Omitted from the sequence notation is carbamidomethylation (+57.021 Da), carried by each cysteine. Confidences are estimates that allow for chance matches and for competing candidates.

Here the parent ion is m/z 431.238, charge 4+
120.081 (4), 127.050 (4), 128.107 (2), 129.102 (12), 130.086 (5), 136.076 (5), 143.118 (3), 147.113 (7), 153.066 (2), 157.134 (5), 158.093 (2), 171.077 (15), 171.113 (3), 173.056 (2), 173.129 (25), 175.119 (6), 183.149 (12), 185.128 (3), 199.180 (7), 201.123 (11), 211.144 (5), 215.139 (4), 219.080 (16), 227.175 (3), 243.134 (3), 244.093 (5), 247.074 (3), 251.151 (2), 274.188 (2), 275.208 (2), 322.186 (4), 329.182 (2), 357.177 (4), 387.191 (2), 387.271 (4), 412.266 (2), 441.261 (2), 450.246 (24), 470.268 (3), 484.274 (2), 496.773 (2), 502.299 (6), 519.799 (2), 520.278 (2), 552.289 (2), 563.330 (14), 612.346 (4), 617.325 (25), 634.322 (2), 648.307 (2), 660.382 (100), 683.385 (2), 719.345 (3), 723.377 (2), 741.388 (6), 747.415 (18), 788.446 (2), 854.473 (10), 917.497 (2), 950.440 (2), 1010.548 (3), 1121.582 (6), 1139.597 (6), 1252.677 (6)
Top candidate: GDALILEETDKVYKK
How sure: very likely, 90%
Calculated mass: 1720.9247 Da
Intensity explained: 16%
Backbone bonds with an ion: 9 of 14
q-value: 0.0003
Source protein: Peptidase M24 domain-containing protein (NEMVEDRAFT_v1g171629, A7SKM1)
Protein positions: 56-70
Organism: Nematostella vectensis
Neutral mass: 1720.923 Da
Fragment annotation: y1 147.113; y2 275.208; y7(2+) 441.261; y8 1010.548; y9 1139.597; y10 1252.677; y11(2+) 683.385; b2 173.056; b3 244.093; b4 357.177; y1-18 129.102; y1-17 130.086; y8-18(2+) 496.773; y9-18 1121.582; b12-17(2+) 634.322; a4 329.182; immonium Y 136.076

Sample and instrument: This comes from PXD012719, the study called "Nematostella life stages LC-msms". Material from Nematostella vectensis was analysed. The enzyme used for digestion was trypsin. Run on Q Exactive. These are deconvoluted peaks, so an ion of higher charge, the precursor included, can appear at its 1+ m/z.